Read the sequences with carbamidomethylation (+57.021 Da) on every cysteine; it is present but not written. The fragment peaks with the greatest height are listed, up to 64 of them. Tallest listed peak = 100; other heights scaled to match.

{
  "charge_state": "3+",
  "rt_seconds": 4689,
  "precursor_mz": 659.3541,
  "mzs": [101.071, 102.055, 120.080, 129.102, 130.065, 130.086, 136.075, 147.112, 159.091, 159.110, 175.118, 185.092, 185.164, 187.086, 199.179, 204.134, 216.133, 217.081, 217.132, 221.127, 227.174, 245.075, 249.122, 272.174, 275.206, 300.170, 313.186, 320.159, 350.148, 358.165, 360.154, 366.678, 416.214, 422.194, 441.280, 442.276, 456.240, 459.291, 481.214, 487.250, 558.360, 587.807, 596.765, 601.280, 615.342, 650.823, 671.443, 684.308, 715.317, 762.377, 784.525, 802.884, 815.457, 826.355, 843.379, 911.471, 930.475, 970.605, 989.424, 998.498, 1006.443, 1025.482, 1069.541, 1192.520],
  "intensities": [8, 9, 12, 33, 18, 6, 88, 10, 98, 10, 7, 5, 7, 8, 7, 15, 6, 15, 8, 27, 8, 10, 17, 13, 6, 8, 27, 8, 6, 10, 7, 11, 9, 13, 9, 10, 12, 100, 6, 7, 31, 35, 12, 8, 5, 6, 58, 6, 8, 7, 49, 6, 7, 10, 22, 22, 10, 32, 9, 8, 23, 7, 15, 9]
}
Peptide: DEKDLNQYWIIVPSKK
Estimated confidence: 99%
Formula: C91H142N22O27
Calculated monoisotopic mass: 1975.0415 Da
Explained intensity: 71%
Residues whose order the peaks leave open: D1-E2, D4-L5, P13-S14
Peak assignments: 147.112 (y1); 275.206 (y2); 459.291 (y4); 558.360 (y5); 671.443 (y6); 784.525 (y7); 970.605 (y8); 245.075 (b2); 187.086 (b3(2+)); 601.280 (b5); 715.317 (b6); 358.165 (b6(2+)); 843.379 (b7); 422.194 (b7(2+)); 1006.443 (b8); 1192.520 (b9); 596.765 (b9(2+)); 129.102 (y1-18); 130.086 (y1-17); 441.280 (y4-18); 826.355 (b7-17); 989.424 (b8-17); 217.081 (a2); 185.092 (int PS); 199.179 (int II-28); 216.133 (int SK); 227.174 (int II); 272.174 (int WI-28); 300.170 (int WI); 313.186 (int PSK); 350.148 (int YW); 101.071 (imm(Q)); 102.055 (imm(E)); 136.075 (imm(Y)); 159.091 (imm(W))

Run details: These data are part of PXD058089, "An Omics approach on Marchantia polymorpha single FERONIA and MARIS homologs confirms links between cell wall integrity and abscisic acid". The sample was obtained from Marchantia polymorpha. Sample details: run type: fraction series; material: thallus with rhizoids; pooled conditions: Tak-1, Tak-2, Mpfer-1, Mpmri-1; extract: strong cation exchange fractionation; fraction: SCX fraction 8. The enzyme used for digestion was trypsin. Acquisition: HCD on Q Exactive Plus.